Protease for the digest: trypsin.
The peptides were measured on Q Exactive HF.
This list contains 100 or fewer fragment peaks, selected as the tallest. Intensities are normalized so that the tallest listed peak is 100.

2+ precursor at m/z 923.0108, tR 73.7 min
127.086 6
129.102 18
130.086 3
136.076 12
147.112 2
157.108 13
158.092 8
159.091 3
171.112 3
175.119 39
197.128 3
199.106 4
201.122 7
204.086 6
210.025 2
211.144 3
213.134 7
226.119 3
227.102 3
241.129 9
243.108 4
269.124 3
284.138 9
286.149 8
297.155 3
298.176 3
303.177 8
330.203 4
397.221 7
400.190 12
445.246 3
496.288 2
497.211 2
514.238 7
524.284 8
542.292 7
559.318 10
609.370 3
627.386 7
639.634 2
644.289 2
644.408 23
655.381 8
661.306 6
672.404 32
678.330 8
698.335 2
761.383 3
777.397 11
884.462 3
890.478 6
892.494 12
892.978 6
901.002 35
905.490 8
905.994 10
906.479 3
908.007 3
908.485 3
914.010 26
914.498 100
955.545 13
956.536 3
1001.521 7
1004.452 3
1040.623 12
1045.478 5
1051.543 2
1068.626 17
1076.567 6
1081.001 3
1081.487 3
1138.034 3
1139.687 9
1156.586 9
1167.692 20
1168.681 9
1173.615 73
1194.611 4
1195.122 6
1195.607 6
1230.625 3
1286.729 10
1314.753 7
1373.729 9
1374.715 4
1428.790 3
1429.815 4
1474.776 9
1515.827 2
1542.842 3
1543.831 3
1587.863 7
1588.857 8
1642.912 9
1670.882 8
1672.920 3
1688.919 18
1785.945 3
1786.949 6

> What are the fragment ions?
914.498 p-NH3++ | 1173.615 y(9) | 175.119 y(1) | 672.404 b(6) | 914.010 p-H2O++ | 644.408 a(6) | 1167.692 b(10) | 1688.919 y(14) | 1068.626 b(9) | 955.545 b(8) | 157.108 y(1)-H2O | 1040.623 a(9) | 400.190 y(3)-NH3 | 777.397 y(6) | 559.318 b(5) | 1139.687 a(10) | 1156.586 y(9)-NH3 | 1373.729 y(11) | 284.138 internal PW | 1642.912 a(14) | 1474.776 y(12) | 241.129 b(2)-NH3 | 303.177 y(2) | 158.092 y(1)-NH3 | 1670.882 b(14) | 678.330 y(5) | 655.381 b(6)-NH3 | 286.149 y(2)-NH3 | 1588.857 y(13) M+1 | 514.238 y(4)-NH3 | 397.221 internal IPW | 542.292 b(5)-NH3 | 1587.863 y(13) | 1314.753 b(11) | 201.122 internal SI | 661.306 y(5)-NH3 | 890.478 y(7) | 1076.567 y(8) | 243.108 internal NQ | 1428.790 b(12) | 1542.842 b(13) | 298.176 internal SIP | 159.091 imm. W | 211.144 internal IP | 496.288 internal PWIV

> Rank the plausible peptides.
RTITSIPWIVFNNQR
Confidence: 99%

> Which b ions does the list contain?
b5, b6, b8, b9, b10, b11, b12, b13 and b14.

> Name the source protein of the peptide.
Uncharacterized protein (DPMN_037633, A0A9D4MFQ2), residues 77 to 91.

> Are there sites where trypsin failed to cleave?
1: after R1.